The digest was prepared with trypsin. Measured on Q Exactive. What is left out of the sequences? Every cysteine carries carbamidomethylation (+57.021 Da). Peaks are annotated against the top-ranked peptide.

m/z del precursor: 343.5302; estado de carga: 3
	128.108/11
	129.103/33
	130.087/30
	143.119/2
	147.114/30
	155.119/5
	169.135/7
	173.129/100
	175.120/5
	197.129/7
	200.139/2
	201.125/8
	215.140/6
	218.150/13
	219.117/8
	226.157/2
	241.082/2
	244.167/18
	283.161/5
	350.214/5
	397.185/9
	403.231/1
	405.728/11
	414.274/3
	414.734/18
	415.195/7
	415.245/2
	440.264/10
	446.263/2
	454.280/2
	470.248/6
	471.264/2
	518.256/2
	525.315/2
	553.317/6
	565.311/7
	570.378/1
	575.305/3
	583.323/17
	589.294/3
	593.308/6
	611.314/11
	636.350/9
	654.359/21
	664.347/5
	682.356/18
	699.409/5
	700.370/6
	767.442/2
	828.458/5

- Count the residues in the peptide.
  Residues: 9.

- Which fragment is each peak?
  147.11 y1 | 218.15 y2 | 414.27 y4 | 570.38 y5 | 699.41 y6 | 350.21 y6++ | 828.46 y7 | 414.73 y7++ | 201.13 b2 | 129.10 y1-H2O | 130.09 y1-NH3 | 200.14 y2-H2O | 405.73 y7-H2O++ | 173.13 a2 | 169.14 int PV-CO | 197.13 int PV | 397.19 int EER-H2O | 415.20 int EER

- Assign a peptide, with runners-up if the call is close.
  SIEERPVAK
Probability: 0.99

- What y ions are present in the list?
  y1, y2, y4, y5, y6 and y7.

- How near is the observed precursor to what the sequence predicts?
  theoretical_mz=343.5293; error=+2.5 ppm.

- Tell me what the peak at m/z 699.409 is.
  m/z 699.409 represents y6, namely the last 6 residues (ERPVAK), charge 1+.